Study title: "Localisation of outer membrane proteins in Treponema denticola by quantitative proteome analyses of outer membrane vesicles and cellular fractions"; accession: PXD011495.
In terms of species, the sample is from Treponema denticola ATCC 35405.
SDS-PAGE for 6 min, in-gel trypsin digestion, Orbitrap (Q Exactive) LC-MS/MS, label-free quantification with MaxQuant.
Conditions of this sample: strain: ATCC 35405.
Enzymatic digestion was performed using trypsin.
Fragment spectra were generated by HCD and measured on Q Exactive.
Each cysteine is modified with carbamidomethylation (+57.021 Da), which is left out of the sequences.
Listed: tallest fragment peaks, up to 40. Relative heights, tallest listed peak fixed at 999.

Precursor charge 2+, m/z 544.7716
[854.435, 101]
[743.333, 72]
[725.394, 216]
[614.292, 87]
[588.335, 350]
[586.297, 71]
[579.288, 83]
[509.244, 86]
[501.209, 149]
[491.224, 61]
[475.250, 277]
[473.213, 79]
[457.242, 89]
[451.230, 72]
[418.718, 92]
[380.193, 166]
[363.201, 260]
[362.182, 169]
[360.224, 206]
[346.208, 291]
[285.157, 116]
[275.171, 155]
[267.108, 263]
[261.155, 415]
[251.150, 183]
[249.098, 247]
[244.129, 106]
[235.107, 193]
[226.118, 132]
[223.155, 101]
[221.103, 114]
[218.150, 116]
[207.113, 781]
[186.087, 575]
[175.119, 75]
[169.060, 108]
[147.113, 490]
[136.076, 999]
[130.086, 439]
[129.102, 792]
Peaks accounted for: y1 +K (147.113), y2 +A (218.150), y3 +G (275.171), y4 +A (346.208), y5 +E (475.250), y6 +L (588.335), y7 +H (725.394), y7++ (363.201), y8 +E (854.435), b2 +AY (235.107), b4 +EH (501.209), b5 +L (614.292), b6 +E (743.333), y1-H2O (129.102), y1-NH3 (130.086), y5-H2O (457.242), y8-H2O++ (418.718), a2 (207.113), a4 (473.213), a5 (586.297), internal HL-CO (223.155), internal EH-H2O (249.098), internal HL (251.150), internal EH (267.108), internal EHL-H2O (362.182), internal EHL (380.193), internal HLEA (451.230), immonium Y (136.076)
Candidate peptides:
- AYEHLEAGAK (0.99)
Chemical formula: C48H73N13O16; Matched intensity: 78%; Bonds covered: 8 of 9; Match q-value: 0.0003; Source protein: Glyceraldehyde-3-phosphate dehydrogenase (gap, Q73MM0); Taxon: Treponema denticola; Neutral mass: 1087.529 Da; Order taken from the database: A1-Y2